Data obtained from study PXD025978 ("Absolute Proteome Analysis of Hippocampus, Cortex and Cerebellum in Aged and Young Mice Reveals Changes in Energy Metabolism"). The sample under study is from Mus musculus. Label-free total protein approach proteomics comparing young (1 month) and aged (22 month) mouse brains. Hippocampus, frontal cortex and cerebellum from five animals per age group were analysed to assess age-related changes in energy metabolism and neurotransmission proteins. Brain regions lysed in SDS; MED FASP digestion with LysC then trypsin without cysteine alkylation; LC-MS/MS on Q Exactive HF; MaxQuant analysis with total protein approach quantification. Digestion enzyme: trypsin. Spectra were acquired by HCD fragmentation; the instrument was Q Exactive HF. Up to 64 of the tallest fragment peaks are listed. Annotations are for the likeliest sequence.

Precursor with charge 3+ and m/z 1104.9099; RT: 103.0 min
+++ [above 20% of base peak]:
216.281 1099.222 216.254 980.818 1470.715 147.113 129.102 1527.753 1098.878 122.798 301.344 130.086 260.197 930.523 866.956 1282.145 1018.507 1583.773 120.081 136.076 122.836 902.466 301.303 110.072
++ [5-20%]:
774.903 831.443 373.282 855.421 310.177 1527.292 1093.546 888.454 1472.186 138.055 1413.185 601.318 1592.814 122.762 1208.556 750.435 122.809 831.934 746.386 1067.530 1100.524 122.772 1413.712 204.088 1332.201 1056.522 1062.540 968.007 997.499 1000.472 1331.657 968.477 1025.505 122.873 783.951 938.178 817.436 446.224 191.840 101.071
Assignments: 147.113 -> y1 +K; 260.197 -> y2 +L; 373.282 -> y3 +L; 750.435 -> y6 +VYD; 1208.556 -> b12; 746.386 -> b15^2+ +LGL; 774.903 -> b16^2+ +G; 831.443 -> b17^2+ +L; 866.956 -> b18^2+ +A; 902.466 -> b19^2+ +A; 968.007 -> b20^2+ +M; 1282.145 -> b26^2+; 1331.657 -> b27^2+ +V; 1413.185 -> b28^2+ +Y; 1470.715 -> b29^2+ +D; 1527.292 -> b30^2+ +L; 129.102 -> y1-H2O; 130.086 -> y1-NH3; 817.436 -> y15-H2O^2+; 1099.222 -> precursor-NH3^3+; 101.071 -> imm. Q; 110.072 -> imm. H; 136.076 -> imm. Y
Call: NASNDIVRHGGSLGLGLAAMGTARQDVYDLLK
Est. probability: 0.90
PTMs: none | Monoisotopic mass: 3311.7045 Da | Protein match: 26S proteasome non-ATPase regulatory subunit 1 (Psmd1, Q3TXS7) | Taxon: Mus musculus | Precursor neutral mass: 3311.708 Da